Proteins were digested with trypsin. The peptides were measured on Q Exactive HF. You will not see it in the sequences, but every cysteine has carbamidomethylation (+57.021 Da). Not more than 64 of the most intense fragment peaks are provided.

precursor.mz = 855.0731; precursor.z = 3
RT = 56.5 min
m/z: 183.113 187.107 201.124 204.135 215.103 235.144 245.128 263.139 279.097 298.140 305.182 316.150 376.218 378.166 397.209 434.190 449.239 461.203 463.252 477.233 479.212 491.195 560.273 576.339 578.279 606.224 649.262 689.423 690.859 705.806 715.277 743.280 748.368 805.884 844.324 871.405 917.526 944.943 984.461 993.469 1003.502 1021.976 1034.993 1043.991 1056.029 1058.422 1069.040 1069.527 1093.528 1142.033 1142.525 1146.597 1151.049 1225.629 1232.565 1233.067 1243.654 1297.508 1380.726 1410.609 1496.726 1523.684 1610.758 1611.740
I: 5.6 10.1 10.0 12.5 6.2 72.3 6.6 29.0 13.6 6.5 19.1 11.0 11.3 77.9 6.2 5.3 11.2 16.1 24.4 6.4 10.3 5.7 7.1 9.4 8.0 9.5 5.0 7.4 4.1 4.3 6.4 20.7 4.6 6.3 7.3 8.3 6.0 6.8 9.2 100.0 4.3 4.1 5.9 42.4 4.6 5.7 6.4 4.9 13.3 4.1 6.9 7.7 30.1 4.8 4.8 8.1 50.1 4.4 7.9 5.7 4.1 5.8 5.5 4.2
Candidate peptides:
1. VYDVTPFMDDHPGGDEVLLSATGK [99%]
Mods: none; Molecular formula: C113H171N27O39S; Precursor mass error: +1.0 ppm; Share of listed intensity explained: 88%; Cleavages seen: 19 of 23
Fragment ions: 993.469 y19++ | 378.166 b3 | 235.144 a2 | 1243.654 y13 | 1043.991 y20++ | 1151.049 y22++ | 263.139 b2 | 463.252 y5 | 743.280 int. PFMDDH | 305.182 y3 | 279.097 int. YD | 1093.528 y21++ | 204.135 y2 | 376.218 y4 | 449.239 a4 | 316.150 int. DVT | 479.212 int. YDVT | 187.107 y2-NH3 | 201.124 int. VT | 606.224 int. PFMDD | 576.339 y6 | 984.461 y19-H2O++ | 871.405 y17++ | 1233.067 y23++ iso1 | 578.279 b5 | 1380.726 y14 | 1146.597 y12 | 689.423 y7 | 560.273 b5-H2O | 1142.525 y22-NH3++ | 944.943 y18++ | 245.128 b2-H2O | 298.140 int. DVT-H2O | 477.233 b4 | 805.884 y16++ | 215.103 int. DV | 917.526 y9 | 1034.993 y20-H2O++ | 491.195 int. PFMD | 183.113 int. VT-H2O | 1610.758 y16 | 1232.565 y23++ | 1225.629 y13-H2O | 748.368 y15++ | 1142.033 y22-H2O++ | 690.859 y14++